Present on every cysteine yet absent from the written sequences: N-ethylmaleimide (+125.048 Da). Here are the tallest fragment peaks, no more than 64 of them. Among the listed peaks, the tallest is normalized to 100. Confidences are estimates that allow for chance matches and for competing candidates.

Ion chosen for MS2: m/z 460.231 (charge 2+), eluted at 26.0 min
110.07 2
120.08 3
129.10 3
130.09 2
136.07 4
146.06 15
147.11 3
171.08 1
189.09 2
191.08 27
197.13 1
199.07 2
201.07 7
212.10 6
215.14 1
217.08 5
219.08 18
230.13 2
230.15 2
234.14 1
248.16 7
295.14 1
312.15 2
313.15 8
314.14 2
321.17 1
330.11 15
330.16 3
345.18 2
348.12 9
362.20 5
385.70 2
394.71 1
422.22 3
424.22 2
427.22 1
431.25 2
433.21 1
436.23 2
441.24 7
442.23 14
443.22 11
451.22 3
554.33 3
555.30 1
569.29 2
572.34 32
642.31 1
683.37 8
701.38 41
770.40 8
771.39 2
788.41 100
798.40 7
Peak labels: 129.10 -> y1-H2O, 130.09 -> y1-NH3, 147.11 -> y1, 189.09 -> internal SE-CO, 191.08 -> a2, 199.07 -> internal SE-H2O, 201.07 -> b2-H2O, 212.10 -> internal PN, 217.08 -> internal SE, 219.08 -> b2, 230.13 -> y4²⁺, 230.15 -> y2-H2O, 248.16 -> y2, 295.14 -> internal PNT-H2O, 312.15 -> internal SEL-H2O, 313.15 -> internal PNT, 330.11 -> b3-H2O, 330.16 -> internal SEL, 345.18 -> y3-NH3, 348.12 -> b3, 362.20 -> y3, 385.70 -> y7-H2O²⁺, 394.71 -> y7²⁺, 441.24 -> y4-H2O, 451.22 -> p-H2O²⁺, 554.33 -> y5-H2O, 572.34 -> y5, 683.37 -> y6-H2O, 701.38 -> y6, 770.40 -> y7-H2O, 771.39 -> y7-NH3, 788.41 -> y7
Likeliest peptide: MSELPNTK (confident)
PTMs: none; Matched intensity: 81%; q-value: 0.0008; Residues the ladder does not order: none

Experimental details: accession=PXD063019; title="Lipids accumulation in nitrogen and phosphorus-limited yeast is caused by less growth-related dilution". The study covers Yarrowia lipolytica and Rhodotorula toruloides. The sample: strain: IFO0880; material: cells; method: label-free data-dependent acquisition, Orbitrap Fusion Lumos. The protease here was trypsin. The technique used to fragment the peptides was HCD.